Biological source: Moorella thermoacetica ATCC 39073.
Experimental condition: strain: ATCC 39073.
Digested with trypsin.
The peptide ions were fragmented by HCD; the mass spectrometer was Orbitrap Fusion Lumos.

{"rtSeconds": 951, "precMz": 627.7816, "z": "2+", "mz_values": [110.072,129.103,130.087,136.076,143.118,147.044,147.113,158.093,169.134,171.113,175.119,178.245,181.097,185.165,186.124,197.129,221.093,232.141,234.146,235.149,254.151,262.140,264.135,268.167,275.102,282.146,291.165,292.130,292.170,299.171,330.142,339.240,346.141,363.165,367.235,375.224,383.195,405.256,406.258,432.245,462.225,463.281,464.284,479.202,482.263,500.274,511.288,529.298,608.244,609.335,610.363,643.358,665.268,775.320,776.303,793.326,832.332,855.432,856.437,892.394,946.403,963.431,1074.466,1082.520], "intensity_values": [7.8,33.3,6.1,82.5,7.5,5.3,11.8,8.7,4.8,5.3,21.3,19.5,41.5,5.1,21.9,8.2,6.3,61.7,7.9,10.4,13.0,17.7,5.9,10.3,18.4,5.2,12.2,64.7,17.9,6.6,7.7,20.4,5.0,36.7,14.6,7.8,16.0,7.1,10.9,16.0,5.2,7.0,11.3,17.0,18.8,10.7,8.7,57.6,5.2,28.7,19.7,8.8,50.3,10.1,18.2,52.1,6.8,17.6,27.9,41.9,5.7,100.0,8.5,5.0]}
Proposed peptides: {"YQAVQGESC(cam)GR": "99%"}
PTMs: carbamidomethylation on C9 | Molecular formula: C50H79N17O19S | Precursor error: +2.2 ppm | Explained intensity: 51% | Cleavages seen: 8 of 10 | Observed mass: 1253.549 Da | Cleavage: one end was not made by the enzyme | Stretches of unproven order: Y1-Q2, S8-C9
Assigned peaks:
963.431 y9
136.076 Y immonium
292.130 b2
232.141 y2
793.326 y7
665.268 y6
892.394 y8
363.165 b3
175.119 y1
275.102 b2-NH3
776.303 y7-NH3
479.202 y4
775.320 y7-H2O
158.093 y1-NH3
1074.466 y10-NH3
143.118 internal-AV-CO
299.171 internal-QAV
264.135 a2
946.403 y9-NH3
171.113 internal-AV
608.244 y5
346.141 b3-NH3